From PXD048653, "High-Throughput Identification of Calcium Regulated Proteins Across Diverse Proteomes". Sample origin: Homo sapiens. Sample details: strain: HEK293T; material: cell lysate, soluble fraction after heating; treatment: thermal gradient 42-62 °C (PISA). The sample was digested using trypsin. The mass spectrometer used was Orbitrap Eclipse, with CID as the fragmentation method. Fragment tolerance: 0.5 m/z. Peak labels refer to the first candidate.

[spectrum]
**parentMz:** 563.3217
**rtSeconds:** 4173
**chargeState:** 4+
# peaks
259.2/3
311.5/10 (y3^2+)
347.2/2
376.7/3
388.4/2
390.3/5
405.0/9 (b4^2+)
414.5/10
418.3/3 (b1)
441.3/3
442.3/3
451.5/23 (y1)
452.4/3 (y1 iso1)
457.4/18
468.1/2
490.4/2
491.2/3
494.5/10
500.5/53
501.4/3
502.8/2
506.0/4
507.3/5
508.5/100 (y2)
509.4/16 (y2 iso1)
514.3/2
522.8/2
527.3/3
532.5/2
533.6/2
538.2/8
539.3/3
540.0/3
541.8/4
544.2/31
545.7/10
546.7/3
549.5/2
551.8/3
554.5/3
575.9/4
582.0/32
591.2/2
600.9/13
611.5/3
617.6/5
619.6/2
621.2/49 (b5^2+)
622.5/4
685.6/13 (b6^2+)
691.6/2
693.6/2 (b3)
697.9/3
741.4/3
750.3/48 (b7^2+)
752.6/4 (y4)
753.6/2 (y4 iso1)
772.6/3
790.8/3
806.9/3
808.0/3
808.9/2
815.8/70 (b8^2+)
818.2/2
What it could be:
- [+304.2071]-LM[+15.9949]QDK[+304.2071]EEMIGK[+304.2071] (99%)
Mods: a TMTpro tag on the N-terminus, oxidation on M2, a TMTpro tag on K5 and a TMTpro tag on K11; Precursor error: -0.2 ppm; Protein: PRKC apoptosis WT1 regulator protein (PAWR, Q96IZ0); Organism: Homo sapiens